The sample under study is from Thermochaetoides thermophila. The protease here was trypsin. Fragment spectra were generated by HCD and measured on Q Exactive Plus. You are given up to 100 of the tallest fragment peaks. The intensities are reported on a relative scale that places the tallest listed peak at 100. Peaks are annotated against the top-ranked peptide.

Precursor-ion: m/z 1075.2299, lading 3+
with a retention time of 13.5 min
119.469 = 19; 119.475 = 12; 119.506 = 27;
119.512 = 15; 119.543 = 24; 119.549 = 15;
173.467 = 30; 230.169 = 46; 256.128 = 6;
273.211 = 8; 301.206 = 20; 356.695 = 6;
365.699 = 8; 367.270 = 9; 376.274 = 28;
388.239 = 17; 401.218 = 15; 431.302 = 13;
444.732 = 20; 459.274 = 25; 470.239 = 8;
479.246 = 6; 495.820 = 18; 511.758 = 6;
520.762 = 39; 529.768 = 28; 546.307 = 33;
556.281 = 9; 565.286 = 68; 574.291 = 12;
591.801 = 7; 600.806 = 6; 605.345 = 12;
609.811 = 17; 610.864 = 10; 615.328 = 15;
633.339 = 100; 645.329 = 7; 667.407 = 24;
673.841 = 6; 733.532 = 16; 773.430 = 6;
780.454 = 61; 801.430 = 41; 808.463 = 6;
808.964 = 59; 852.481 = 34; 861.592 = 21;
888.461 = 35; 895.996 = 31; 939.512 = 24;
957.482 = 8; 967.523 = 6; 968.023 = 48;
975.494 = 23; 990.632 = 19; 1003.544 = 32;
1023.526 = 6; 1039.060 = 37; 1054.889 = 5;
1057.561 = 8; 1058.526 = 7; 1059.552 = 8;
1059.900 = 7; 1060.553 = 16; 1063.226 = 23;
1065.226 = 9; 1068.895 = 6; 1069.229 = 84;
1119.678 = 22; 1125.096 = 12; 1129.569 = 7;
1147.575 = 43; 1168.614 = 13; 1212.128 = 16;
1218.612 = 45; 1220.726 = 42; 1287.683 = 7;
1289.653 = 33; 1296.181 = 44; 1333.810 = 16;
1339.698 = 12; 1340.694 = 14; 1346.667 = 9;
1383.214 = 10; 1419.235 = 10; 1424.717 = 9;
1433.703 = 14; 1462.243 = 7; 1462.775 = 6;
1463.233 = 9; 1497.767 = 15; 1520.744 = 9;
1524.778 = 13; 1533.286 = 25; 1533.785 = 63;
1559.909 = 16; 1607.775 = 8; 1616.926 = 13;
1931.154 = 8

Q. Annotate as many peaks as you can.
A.
230.169 cleaved tag
256.128 int. SPA
273.211 a1
301.206 b1
367.270 y2(2+)
376.274 y1
388.239 b2
431.302 y3(2+)
459.274 b3
495.820 y4(2+)
546.307 b4
605.345 a5
610.864 y6(2+)
615.328 b5-18
633.339 b5
667.407 y7(2+)
733.532 y2
773.430 a7
780.454 y9(2+)
801.430 b7
808.964 y10(2+)
852.481 y11(2+)
861.592 y3
888.461 b8
895.996 y12(2+)
939.512 y13(2+)
957.482 b9-18
968.023 y14(2+)
975.494 b9
990.632 y4
1003.544 y15(2+)
1039.060 y16(2+)
1058.526 b10-18
1069.229 p-18(3+)
1119.678 y5
1125.096 y18(2+)
1129.569 b11-18
1147.575 b11
1168.614 y19(2+)
1212.128 y20(2+)
1218.612 b12
1220.726 y6
1289.653 b13
1296.181 y22(2+)
1333.810 y7
1339.698 y23(2+)
1346.667 b14
1383.214 y24(2+)
1424.717 b26(2+)
1433.703 b15
1462.243 y26(2+)
1520.744 b16
1559.909 y9
1607.775 b17
1616.926 y10

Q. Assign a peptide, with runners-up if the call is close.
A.
* (+229.16)-ASASSPASSTAAAGSSSGPELTEEQK(+229.16)K(+229.16) | firm

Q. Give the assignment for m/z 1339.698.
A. m/z 1339.698: y23(2+), the last 23 residues (SPASSTAAAGSSSGPELTEEQKK), charge 2+.